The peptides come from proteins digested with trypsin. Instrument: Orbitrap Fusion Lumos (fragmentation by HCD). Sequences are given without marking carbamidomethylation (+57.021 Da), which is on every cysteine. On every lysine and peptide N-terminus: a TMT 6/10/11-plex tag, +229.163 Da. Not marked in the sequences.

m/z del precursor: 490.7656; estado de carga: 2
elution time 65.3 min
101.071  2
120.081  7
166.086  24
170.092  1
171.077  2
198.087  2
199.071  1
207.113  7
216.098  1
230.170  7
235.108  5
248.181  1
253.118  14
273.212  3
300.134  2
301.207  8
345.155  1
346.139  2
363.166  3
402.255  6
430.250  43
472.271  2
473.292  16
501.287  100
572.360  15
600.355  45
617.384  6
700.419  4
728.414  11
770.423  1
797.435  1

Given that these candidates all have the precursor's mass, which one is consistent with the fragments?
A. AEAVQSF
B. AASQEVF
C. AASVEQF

Selected: A, AEAVQSF.

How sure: 99%
Fragment annotation: 101.071 -> immonium Q, 120.081 -> immonium F, 166.086 -> y1, 198.087 -> internal-QS-H2O, 216.098 -> internal-QS, 230.170 -> whole tag, 235.108 -> y2-H2O, 253.118 -> y2, 273.212 -> a1, 301.207 -> b1, 363.166 -> y3-H2O, 402.255 -> a2, 430.250 -> b2, 473.292 -> a3, 501.287 -> b3, 572.360 -> a4, 600.355 -> b4, 700.419 -> a5, 728.414 -> b5, 797.435 -> b6-H2O